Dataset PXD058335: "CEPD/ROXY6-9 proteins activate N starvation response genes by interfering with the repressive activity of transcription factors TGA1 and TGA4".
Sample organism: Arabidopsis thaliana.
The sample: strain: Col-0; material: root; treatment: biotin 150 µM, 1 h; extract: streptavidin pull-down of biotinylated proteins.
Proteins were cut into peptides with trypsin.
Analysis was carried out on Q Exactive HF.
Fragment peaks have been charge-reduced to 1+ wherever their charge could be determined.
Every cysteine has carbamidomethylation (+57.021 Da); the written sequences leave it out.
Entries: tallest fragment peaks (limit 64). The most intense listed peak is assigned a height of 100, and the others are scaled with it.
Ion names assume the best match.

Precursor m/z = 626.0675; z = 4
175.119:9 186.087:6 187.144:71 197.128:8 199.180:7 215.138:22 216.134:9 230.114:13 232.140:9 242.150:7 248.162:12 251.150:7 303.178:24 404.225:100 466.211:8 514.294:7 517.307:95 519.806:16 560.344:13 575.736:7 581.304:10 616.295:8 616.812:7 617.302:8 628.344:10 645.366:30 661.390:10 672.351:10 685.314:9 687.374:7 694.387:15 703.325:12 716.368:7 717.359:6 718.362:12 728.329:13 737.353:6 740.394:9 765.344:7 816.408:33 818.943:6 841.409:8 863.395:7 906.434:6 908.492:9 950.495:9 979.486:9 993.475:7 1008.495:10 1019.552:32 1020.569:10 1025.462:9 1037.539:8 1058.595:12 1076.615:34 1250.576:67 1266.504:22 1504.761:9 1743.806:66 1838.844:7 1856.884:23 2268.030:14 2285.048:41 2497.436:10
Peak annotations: y1+ at 175.119 | y2+ at 232.140 | y3+ at 303.178 | y4+ at 404.225 | y5+ at 517.307 | y6+ at 645.366 | b2+ at 216.134 | b6+ at 616.295 | b7+ at 703.325 | b8+ at 816.408 | b15+ at 1743.806 | b16+ at 1856.884 | y6-NH3+ at 628.344 | y10-H2O++ at 581.304 | y13-H2O+ at 1504.761 | b7-H2O+ at 685.314 | b15-H2O++ at 863.395 | IT-CO internal at 187.144 | IT-H2O internal at 197.128 | IT internal at 215.138 | TAG internal at 230.114 | LQ internal at 242.150
Interpretation: SKAEAESLYQSKYEELQITAGR - confident
Modified residues: none
Elemental formula: C108H173N29O39
Calculated mass: 2500.2445 Da
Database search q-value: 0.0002
From protein: Keratin, type II cytoskeletal 1 (KRT1, P04264)
Location: 365-386
Observed mass: 2500.241 Da
Order taken from the database: S1-K2, A3-E6, Y9-E15